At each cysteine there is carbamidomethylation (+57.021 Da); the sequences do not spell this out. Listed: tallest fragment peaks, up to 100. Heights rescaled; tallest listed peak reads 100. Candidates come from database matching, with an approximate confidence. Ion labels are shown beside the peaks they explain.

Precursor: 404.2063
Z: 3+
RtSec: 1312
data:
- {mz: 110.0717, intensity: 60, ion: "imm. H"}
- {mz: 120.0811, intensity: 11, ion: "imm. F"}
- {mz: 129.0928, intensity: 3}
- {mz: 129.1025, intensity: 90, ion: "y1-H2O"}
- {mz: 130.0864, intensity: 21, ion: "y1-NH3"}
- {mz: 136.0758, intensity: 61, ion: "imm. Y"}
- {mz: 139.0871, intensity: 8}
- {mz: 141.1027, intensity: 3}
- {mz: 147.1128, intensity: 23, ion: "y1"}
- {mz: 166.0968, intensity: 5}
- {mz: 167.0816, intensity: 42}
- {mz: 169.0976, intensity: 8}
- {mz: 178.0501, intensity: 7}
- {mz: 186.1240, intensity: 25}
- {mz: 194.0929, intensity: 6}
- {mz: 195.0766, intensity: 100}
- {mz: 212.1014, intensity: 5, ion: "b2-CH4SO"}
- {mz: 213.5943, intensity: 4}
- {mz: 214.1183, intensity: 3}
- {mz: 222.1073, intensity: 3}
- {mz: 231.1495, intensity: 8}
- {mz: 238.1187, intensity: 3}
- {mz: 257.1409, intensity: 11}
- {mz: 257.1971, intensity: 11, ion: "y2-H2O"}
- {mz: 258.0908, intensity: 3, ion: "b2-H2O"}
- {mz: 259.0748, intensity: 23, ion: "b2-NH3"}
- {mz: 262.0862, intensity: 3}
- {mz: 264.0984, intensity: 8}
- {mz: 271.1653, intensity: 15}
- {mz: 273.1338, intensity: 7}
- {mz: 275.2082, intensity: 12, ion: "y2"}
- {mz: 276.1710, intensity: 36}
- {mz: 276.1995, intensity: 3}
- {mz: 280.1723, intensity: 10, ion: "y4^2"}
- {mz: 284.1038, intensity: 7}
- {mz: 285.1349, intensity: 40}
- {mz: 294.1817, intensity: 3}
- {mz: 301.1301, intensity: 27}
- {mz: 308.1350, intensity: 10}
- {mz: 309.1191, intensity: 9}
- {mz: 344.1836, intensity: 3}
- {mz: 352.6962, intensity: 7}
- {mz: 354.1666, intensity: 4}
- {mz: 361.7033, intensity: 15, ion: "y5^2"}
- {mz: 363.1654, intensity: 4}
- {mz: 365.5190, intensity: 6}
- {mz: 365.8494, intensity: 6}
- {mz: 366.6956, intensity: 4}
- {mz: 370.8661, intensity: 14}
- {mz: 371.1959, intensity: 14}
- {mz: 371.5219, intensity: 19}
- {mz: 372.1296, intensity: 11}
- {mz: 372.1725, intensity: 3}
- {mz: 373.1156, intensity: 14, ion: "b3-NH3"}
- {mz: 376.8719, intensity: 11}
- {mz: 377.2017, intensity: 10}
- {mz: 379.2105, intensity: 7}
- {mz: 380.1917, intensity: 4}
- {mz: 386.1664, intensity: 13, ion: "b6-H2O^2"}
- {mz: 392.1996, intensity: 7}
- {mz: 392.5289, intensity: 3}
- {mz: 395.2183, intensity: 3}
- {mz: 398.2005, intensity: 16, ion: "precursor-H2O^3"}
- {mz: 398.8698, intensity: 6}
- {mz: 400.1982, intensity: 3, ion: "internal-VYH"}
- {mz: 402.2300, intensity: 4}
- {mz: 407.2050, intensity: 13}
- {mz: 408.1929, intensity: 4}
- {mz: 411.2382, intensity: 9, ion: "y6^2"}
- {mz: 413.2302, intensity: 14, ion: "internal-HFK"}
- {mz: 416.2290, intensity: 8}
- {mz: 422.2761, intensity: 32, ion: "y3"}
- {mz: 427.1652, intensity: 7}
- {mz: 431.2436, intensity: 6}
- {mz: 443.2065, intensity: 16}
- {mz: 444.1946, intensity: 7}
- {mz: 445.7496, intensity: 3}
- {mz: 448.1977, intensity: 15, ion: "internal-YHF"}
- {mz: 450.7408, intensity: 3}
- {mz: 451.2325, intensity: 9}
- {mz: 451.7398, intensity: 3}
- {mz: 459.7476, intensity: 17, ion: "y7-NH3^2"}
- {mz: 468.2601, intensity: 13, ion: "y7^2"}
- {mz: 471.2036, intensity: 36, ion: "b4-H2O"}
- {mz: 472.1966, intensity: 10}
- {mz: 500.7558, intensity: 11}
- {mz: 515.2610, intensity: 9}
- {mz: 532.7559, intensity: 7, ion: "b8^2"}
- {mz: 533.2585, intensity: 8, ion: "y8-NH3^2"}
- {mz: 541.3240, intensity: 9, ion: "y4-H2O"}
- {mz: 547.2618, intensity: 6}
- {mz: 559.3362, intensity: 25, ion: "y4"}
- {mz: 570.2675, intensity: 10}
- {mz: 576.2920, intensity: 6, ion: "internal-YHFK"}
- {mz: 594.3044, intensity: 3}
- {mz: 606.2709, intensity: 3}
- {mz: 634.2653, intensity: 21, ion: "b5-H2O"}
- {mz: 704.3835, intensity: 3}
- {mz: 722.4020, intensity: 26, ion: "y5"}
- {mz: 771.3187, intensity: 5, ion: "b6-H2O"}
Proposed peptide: QM(ox)NVYHFKK
Confidence: near certain
Runners-up: none close
Intensity explained: 48%; Backbone bonds with an ion: 7 of 8; Protein match: WD repeat domain phosphoinositide-interacting protein 1 (WIPI1, Q5MNZ9)

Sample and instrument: Sample from Homo sapiens. The protease used was trypsin. Fragmentation method: HCD.